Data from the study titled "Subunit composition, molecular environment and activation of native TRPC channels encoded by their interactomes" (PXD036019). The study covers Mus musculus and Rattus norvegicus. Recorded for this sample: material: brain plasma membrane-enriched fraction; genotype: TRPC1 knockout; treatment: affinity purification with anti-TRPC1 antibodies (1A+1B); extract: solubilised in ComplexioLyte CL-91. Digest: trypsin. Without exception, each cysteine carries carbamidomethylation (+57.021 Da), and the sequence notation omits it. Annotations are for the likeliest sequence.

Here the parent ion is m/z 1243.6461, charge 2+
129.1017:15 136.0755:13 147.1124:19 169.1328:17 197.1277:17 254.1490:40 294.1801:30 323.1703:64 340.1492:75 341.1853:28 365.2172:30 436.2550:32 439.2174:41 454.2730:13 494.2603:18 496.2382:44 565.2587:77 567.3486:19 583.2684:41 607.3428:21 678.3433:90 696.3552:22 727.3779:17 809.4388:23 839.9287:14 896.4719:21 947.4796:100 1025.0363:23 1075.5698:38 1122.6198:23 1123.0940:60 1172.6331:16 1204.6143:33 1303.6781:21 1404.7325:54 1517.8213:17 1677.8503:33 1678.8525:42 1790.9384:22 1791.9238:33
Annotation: 147.1124 y(1) +K; 294.1801 y(2) +F; 365.2172 y(3) +A; 494.2603 y(4) +E; 607.3428 y(5) +I; 947.4796 y(8) +PQD; 1075.5698 y(9) +K; 1204.6143 y(10) +E; 1303.6781 y(11) +V; 1404.7325 y(12) +T; 1517.8213 y(13) +I; 1677.8503 y(14) +C; 1790.9384 y(15) +I; 340.1492 b(3) +(fo)-DVP; 439.2174 b(4) +V; 496.2382 b(5) +G; 583.2684 b(6) +S; 696.3552 b(7) +I; 809.4388 b(8) +I; 129.1017 y(1)-H2O; 565.2587 b(6)-H2O; 678.3433 b(7)-H2O; 169.1328 internal-VP-CO; 197.1277 internal-VP; 254.1490 internal-PVG; 341.1853 internal-PVGS; 567.3486 internal-PVGSII; 1678.8525 y(14) iso1; 1791.9238 y(15) iso1
Potential peptides:
1. (fo)-DVPVGSIICITVEKPQDIEAFK (90%)
PTMs: formylation on the N-terminus | Chemical formula: C111H180N26O36S | Cleavages seen: 17 of 21